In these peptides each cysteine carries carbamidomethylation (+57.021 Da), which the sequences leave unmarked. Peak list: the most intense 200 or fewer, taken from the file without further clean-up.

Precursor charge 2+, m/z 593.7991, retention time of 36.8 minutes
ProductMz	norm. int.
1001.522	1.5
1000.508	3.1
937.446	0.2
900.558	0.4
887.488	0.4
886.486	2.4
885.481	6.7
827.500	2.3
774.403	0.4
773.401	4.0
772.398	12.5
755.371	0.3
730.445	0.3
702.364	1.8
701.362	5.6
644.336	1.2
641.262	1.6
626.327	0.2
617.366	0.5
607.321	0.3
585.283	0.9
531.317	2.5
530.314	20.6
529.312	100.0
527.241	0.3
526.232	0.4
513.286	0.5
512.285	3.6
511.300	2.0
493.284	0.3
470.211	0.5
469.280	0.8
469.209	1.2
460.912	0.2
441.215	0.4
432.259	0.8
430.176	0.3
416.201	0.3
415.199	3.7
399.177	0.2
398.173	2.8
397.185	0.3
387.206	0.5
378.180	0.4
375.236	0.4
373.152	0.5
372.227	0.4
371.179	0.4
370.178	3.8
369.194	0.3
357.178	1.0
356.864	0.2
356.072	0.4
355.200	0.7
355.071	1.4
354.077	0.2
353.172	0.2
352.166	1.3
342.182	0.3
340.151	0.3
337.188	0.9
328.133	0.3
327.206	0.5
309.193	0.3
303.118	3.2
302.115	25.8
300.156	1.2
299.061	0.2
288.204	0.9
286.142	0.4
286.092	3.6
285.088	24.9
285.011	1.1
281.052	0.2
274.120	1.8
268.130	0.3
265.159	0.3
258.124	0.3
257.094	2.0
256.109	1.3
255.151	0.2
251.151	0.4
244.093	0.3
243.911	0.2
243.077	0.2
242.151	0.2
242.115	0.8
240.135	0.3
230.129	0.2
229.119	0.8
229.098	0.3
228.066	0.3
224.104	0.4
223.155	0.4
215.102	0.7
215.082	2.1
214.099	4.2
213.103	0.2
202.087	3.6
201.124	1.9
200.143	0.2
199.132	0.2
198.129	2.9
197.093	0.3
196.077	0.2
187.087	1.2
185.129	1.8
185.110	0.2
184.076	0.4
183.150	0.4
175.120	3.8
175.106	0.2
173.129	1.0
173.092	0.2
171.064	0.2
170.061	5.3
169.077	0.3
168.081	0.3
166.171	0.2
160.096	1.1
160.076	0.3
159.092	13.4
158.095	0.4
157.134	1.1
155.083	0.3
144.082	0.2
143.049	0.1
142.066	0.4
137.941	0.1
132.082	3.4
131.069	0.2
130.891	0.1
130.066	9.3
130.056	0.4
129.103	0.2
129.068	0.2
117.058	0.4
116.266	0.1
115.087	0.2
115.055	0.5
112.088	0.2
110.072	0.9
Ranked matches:
1) WDIAGDPGSIR (confident)
Chemical formula: C52H79N15O17 | Monoisotopic mass: 1185.5778 Da | Intensity explained: 70% | From protein: TIR domain-containing adapter molecule 1 (TICAM1, Q8IUC6) | Organism: Homo sapiens | Order not shown by the fragments: none
Identified fragments: y_5+ (529.31), b_2+ (302.12), y_5+ 13C (530.31), imm(W) (159.09), y_8+ (772.40), y_9+ (885.48), y_7+ (701.36), y_8+ 13C (773.40), y_1+ (175.12), b_3+ (415.20), y_5-NH3+ (512.29), b_2+ 13C (303.12), y_10+ (1000.51), y_5+ 13C2 (531.32), y_9+ 13C (886.49), y_5-H2O+ (511.30), internal SI (201.12), y_7+ 13C (702.36), a_2+ (274.12), internal IA (185.13), internal DIA (300.16), y_6+ (644.34), internal IA-CO (157.13), imm(W) 13C (160.10), internal SI-CO (173.13), internal DIAG (357.18), y_2+ (288.20), prec-NH3++ (585.28), internal DI (229.12), y_4+ (432.26), internal PGS (242.12), internal PGSI (355.20), a_3+ (387.21), y_5-NH3+ 13C (513.29), y_8+ 13C2 (774.40), y_3+ (375.24), y_9+ 13C2 (887.49), internal PGS-H2O (224.10), y_1-NH3+ (158.10), y_7-H2O++ (342.18), internal AGD (244.09), y_8-NH3+ (755.37), b_3-H2O+ (397.19), b_3+ 13C (416.20), internal PG (155.08), y_5++ (265.16), y_6-H2O+ (626.33), internal IAG (242.15), imm(R-NH3) (112.09)

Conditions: The sample is from Homo sapiens. The experiment used HCD for fragmentation.